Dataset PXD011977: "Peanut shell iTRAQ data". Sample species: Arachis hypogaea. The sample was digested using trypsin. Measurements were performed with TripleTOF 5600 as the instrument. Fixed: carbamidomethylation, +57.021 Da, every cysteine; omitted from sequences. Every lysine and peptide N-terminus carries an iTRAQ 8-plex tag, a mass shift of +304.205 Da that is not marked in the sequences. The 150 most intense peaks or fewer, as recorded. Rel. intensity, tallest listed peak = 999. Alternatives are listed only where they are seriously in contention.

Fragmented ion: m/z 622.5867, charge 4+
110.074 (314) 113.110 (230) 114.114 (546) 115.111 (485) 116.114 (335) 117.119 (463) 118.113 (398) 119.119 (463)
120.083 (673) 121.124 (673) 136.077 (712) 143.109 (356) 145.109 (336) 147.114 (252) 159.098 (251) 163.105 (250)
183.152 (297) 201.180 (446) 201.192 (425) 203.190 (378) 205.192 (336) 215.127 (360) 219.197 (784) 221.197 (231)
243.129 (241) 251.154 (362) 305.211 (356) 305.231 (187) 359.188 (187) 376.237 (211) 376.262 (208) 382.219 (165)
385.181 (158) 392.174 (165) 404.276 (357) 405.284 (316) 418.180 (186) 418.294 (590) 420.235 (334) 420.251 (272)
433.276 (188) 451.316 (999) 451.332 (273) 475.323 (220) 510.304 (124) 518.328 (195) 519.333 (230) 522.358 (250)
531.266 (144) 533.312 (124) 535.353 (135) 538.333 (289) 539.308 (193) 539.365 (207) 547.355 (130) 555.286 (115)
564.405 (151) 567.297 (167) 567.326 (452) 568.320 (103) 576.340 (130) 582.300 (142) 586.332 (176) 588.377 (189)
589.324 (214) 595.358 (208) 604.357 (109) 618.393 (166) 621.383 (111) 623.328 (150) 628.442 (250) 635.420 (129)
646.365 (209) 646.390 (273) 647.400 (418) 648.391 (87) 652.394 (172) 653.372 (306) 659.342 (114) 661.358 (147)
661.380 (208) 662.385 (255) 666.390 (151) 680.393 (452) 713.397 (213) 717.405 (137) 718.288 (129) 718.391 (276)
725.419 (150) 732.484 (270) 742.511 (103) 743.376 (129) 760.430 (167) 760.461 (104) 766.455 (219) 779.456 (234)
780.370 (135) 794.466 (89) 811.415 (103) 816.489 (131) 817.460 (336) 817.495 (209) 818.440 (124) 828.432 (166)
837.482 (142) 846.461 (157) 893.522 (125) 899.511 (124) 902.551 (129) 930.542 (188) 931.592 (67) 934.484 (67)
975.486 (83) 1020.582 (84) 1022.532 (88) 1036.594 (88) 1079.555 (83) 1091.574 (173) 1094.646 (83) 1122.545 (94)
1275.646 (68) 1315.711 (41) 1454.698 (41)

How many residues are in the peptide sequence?
A total of 17 residues.

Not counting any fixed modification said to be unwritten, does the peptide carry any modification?
None.

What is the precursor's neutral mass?
The expression (m/z − 1.00728) × 4 evaluates to 2486.318 Da.

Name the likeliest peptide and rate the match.
DFLVNESMPGFTLPLAK
Estimated probability: 0.99

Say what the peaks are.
[(113.110, "tag reporter"), (114.114, "tag reporter"), (115.111, "tag reporter"), (116.114, "tag reporter"), (117.119, "tag reporter"), (118.113, "tag reporter"), (119.119, "tag reporter"), (305.211, "cleaved tag"), (420.235, "b1"), (451.316, "y1"), (522.358, "y2"), (538.333, "y7-H2O 2+"), (539.308, "a2"), (547.355, "y7 2+"), (567.297, "b2"), (652.394, "a3"), (662.385, "b3-H2O"), (680.393, "b3"), (732.484, "y4"), (779.456, "b4"), (846.461, "y13-NH3 2+"), (1022.532, "b6"), (1091.574, "b7-H2O")]

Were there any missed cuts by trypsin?
None were missed.

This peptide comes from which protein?
PWWP domain-containing protein (Ahy_B05g074535, A0A444YZ68), residues 282 to 298.

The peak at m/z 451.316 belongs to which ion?
Identity of m/z 451.316: y1 - the last residue (K), charge 1+.